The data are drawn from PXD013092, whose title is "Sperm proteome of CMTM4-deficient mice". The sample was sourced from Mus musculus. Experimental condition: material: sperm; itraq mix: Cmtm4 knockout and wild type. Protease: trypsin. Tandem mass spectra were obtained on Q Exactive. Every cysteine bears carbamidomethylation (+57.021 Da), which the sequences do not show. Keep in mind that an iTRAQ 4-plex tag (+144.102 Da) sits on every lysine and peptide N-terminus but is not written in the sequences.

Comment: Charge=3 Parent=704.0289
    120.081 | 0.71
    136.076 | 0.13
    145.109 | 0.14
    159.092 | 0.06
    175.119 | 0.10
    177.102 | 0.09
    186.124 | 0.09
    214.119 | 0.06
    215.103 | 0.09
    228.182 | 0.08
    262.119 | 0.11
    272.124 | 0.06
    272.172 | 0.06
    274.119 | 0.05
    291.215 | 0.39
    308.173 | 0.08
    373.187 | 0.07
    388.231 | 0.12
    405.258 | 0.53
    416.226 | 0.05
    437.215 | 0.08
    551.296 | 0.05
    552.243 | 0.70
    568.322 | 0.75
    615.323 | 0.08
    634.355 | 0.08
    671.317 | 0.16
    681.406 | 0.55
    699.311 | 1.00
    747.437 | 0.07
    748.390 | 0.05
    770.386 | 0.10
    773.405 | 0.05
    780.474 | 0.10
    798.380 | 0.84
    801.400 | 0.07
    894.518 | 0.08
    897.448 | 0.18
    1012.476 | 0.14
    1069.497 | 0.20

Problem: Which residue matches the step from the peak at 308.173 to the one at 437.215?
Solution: Peak-to-peak difference 129.042; matches glutamate (E), residue mass 129.043.

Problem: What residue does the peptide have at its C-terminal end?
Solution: Lysine [K].

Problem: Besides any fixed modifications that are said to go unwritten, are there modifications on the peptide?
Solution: No, none to report.

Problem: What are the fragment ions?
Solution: y1+ +K = 291.215, y2+ +N = 405.258, y3+ +Y = 568.322, y4+ +L = 681.406, y5+ +V = 780.474, y6+ +N = 894.518, b1+ +Y = 308.173, b2+ +E = 437.215, b3+ +D = 552.243, b4+ +F = 699.311, b5+ +V = 798.380, b6+ +V = 897.448, b7+ +D = 1012.476, b8+ +G = 1069.497, y2-NH3+ = 388.231, y3-NH3+ = 551.296, a4+ = 671.317, a5+ = 770.386, internal NV-CO = 186.124, internal NV = 214.119, internal VD = 215.103, internal FN = 262.119, internal VDG = 272.124, imm F = 120.081, imm Y = 136.076, whole tag = 145.109

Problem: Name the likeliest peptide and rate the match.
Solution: YEDFVVDGFNVLYNK (confidence 99%)

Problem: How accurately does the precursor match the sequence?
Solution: Taking 704.0294 as the calculated m/z, the error equals -0.6 ppm.

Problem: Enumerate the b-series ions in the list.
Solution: b1, b2, b3, b4, b5, b6, b7 and b8.

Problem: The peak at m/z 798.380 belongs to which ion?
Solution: m/z 798.380 = b5+; the first 5 residues (YEDFV), charge 1+.

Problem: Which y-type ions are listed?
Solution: y1, y2, y3, y4, y5 and y6.